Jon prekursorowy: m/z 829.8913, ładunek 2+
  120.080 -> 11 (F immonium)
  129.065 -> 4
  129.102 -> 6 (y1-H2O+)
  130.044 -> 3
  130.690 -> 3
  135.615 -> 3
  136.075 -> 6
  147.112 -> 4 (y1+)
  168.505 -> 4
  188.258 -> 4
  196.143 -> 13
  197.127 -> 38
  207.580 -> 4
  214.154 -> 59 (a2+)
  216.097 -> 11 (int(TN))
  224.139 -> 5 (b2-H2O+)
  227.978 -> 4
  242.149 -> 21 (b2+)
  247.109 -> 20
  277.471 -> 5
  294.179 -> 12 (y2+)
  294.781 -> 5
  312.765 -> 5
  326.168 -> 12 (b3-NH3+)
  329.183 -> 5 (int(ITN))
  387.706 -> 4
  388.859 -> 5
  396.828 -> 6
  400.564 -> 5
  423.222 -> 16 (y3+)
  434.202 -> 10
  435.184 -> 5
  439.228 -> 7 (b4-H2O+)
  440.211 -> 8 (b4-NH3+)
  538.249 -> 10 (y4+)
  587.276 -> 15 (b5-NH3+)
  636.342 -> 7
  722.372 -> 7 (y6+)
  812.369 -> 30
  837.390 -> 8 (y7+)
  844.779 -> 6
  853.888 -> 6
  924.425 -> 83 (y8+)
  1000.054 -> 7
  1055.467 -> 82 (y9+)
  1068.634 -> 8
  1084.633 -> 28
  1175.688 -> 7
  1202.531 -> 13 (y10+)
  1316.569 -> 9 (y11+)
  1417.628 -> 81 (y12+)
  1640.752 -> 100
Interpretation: QITNFMSDIADEFK
Estimated confidence: 99%
Modified residues: none; Theoretical neutral mass: 1657.7658 Da; Mass error: +1.4 ppm; Taxon: Arabidopsis thaliana

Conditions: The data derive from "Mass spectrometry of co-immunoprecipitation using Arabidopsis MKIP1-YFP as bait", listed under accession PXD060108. Sample source (organism): Arabidopsis thaliana. Conditions of this sample: strain: Col-0; extract: anti-YFP co-immunoprecipitate. Proteins were proteolysed with trypsin. Run on Q Exactive. Fragments with a clear isotope pattern were recalculated as singly charged ions.